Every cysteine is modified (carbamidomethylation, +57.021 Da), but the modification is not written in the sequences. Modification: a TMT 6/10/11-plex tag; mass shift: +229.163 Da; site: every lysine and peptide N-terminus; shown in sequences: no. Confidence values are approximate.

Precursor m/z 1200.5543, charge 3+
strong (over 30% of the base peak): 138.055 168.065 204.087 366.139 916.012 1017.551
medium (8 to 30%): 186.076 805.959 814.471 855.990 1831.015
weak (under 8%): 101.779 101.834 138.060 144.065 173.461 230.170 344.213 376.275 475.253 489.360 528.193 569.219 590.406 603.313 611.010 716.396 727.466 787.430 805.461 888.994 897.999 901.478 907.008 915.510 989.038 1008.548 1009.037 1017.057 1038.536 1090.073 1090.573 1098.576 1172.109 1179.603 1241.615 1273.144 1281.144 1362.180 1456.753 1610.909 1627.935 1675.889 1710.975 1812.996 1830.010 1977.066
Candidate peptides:
1) NMQIAN[Glycan:HexNAc5Hex5Fuc1]HTLK, probability 90%
Molecular formula: C141[13C]8H249N23[15N]2O73S | Calculated monoisotopic mass: 3598.6470 Da | Error: -1.7 ppm | Intensity explained: 85% | From protein: Angiotensin-converting enzyme (ACE, P12821) | Residues: 690-699 | Organism: Homo sapiens
Annotated peaks:
376.28	y1
489.36	y2
590.41	y3
727.47	y4
344.21	b1
475.25	b2
603.31	b3
716.40	b4
787.43	b5
901.48	b6
1038.54	b7
138.06	HexNAc fragment oxonium
144.07	HexNAc fragment oxonium
168.07	HexNAc-2H2O oxonium
186.08	HexNAc-H2O oxonium
204.09	HexNAc oxonium
366.14	HexHexNAc oxonium
528.19	Hex2HexNAc oxonium
611.01	Y1+++
814.47	Y0++
916.01	Y1++
989.04	Y1+Fuc++
1017.55	Y2++
1090.57	Y2+Fuc++
1098.58	Y3++
1179.60	Y4++
1627.94	Y0
1831.02	Y1
1977.07	Y1+Fuc
230.17	whole tag

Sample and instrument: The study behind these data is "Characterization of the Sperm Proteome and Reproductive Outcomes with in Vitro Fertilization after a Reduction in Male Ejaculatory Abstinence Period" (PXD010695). This one is from Homo sapiens. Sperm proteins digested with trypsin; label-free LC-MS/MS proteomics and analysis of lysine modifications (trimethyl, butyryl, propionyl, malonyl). Experimental condition: material: sperm from semen; clinical group: normal. Protease used: trypsin. Instrument and fragmentation method: Orbitrap Fusion, HCD.